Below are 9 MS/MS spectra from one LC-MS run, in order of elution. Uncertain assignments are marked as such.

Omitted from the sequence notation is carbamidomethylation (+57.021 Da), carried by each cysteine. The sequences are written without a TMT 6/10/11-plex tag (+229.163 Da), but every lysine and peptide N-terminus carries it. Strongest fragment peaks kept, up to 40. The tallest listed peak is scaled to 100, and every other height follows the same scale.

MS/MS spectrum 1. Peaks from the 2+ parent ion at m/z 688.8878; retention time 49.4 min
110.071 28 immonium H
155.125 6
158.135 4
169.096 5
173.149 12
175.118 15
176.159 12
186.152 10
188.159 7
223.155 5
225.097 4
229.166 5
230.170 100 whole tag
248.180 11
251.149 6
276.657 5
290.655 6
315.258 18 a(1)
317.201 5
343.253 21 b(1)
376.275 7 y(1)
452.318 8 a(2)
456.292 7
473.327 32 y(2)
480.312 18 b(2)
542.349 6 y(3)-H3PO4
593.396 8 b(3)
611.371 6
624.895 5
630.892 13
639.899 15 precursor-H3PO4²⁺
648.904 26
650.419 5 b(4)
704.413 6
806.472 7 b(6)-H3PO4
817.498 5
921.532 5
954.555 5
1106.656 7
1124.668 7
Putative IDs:
1. IHLGSS(ph)PK | highly likely, 95%

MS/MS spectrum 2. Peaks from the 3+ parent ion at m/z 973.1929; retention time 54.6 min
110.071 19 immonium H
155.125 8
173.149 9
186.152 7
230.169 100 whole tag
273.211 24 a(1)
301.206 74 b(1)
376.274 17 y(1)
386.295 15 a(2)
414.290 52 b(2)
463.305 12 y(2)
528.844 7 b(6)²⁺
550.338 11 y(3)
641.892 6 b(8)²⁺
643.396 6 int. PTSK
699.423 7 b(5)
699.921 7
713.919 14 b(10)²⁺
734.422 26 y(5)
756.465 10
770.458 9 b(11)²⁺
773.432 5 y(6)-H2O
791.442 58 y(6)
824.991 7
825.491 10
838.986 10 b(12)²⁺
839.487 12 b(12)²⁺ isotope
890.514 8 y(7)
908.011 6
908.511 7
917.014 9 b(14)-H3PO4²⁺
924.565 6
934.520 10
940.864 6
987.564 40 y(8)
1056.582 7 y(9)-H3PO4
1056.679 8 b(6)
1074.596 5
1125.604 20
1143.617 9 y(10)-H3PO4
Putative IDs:
1. ALPTSKPEGSLHSS(ph)PVGPSSSK | more likely than not, 75%
2. ALPTSKPEGSLHS(ph)SPVGPSSSK | less likely, 25%

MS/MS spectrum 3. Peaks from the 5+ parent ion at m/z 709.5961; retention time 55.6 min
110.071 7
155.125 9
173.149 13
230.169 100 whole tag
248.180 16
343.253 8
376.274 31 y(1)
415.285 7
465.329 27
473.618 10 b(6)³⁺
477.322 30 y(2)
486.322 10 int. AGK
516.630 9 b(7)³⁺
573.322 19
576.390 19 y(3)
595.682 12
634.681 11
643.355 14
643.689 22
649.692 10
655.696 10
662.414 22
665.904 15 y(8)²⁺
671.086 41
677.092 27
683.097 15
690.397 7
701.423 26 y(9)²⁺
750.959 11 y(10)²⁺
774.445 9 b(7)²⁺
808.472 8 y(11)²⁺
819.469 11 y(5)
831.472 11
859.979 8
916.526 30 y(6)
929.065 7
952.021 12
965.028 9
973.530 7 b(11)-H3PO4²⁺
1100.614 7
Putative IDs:
1. KESKEEETS(ph)IDVAGKPNEVTK | about even, 55%
2. KESKEEET(ph)SIDVAGKPNEVTK | less likely, 35%

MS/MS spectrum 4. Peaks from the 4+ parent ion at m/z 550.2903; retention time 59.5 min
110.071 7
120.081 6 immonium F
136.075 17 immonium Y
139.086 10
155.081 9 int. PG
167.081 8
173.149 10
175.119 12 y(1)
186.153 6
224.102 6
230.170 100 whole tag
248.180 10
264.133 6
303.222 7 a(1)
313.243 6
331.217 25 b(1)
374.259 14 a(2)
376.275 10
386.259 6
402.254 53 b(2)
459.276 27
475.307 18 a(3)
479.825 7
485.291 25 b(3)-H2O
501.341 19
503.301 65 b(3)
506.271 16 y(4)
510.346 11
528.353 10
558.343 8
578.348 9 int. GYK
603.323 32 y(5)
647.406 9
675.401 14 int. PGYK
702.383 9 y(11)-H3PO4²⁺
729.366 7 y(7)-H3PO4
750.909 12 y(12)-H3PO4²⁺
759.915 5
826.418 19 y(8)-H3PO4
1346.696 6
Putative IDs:
1. TATPPGYKPGS(ph)PPSFR | almost certain, 99%

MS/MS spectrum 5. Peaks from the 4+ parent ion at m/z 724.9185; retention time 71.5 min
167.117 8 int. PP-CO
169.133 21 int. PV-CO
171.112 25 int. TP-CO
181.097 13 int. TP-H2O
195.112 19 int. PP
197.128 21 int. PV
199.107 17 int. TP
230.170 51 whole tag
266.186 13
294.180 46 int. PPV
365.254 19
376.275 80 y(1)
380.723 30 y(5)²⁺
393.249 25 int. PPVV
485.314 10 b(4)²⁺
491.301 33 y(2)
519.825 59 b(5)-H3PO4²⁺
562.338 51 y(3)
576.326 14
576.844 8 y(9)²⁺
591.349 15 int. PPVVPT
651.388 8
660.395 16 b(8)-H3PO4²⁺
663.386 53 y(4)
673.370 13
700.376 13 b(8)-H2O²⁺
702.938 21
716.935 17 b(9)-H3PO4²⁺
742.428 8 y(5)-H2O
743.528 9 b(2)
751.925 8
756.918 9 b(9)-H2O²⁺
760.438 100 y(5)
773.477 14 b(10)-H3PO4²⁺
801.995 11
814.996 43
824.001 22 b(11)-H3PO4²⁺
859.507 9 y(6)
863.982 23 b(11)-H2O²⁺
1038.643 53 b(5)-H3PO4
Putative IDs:
1. KRPES(ph)PPSILTPPVVPTADK | almost certain, 98%

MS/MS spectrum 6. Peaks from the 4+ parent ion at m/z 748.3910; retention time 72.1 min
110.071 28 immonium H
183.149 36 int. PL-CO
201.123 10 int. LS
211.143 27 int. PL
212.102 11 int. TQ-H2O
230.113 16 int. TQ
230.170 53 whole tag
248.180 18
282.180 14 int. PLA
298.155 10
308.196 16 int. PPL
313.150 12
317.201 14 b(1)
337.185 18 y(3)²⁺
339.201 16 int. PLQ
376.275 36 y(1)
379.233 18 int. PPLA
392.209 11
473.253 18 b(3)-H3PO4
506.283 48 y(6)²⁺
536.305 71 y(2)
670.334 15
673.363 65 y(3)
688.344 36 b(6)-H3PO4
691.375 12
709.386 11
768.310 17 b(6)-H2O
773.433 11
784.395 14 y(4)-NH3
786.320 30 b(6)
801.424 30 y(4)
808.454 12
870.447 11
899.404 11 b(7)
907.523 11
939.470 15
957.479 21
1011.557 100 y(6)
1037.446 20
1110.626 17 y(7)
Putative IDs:
1. SS(ph)SGTGLSSPPLATQTVVPLQHCK | about even, 50%
2. SSS(ph)GTGLSSPPLATQTVVPLQHCK | less likely, 35%
3. none of these | less likely, 15%

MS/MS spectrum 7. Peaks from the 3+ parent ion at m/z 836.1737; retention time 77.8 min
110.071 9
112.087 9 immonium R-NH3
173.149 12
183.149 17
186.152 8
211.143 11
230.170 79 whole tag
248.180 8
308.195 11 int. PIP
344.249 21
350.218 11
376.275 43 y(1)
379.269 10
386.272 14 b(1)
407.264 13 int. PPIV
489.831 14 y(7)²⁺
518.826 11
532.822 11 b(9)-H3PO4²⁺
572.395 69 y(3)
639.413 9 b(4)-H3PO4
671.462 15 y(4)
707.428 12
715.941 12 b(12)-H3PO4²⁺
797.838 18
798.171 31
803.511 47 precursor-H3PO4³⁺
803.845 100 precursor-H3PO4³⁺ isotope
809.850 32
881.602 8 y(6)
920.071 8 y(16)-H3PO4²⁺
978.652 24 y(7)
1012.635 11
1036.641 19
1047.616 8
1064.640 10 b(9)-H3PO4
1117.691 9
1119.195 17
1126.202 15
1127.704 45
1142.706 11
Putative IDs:
1. RALS(ph)SAGPIPIRPPIVPVK | about even, 55%
2. RALSS(ph)AGPIPIRPPIVPVK | about even, 40%

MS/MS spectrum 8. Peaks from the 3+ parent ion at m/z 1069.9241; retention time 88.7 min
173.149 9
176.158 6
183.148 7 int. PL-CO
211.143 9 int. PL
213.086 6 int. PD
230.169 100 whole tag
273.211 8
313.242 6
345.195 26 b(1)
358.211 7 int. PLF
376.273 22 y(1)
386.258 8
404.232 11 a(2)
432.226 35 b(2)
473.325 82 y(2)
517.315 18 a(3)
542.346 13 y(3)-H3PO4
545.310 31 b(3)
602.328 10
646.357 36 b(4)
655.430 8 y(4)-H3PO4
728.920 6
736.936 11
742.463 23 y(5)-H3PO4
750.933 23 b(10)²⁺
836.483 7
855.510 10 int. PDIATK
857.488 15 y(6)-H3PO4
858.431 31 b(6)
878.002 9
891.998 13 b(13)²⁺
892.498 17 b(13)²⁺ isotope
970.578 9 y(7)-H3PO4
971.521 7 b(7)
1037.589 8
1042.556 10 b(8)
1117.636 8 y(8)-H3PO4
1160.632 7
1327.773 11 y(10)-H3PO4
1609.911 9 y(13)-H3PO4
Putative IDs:
1. DSITPDIATKPGQPLFLDSIS(ph)PK | almost certain, 99%

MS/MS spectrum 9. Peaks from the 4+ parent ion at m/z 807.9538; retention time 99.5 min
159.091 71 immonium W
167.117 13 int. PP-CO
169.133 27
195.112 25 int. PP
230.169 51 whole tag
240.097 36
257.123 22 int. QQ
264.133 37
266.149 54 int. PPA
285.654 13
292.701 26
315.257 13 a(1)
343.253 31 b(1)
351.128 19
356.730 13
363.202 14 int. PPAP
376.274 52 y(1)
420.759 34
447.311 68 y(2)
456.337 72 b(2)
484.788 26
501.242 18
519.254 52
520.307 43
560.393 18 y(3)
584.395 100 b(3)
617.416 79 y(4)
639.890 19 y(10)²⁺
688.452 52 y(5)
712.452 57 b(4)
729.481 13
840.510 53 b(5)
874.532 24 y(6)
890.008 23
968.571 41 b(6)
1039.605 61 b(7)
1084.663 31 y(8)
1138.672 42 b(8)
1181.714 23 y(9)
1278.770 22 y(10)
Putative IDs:
1. LLQQQQAVPVPPAPSS(ph)PPPLWAGLAK | more likely than not, 80%
2. LLQQQQAVPVPPAPS(ph)SPPPLWAGLAK | less likely, 20%

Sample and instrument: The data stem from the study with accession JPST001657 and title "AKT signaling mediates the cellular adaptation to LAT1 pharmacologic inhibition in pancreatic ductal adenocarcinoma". The sample was taken from Homo sapiens. Cell lysates digested, labelled with tandem mass tags, phosphopeptides enriched by immobilized metal affinity chromatography (stepwise elution fractions); LC-MS/MS on a Q Exactive with MS2-based TMT quantitation. The protease here was trypsin. Data acquired on Q Exactive.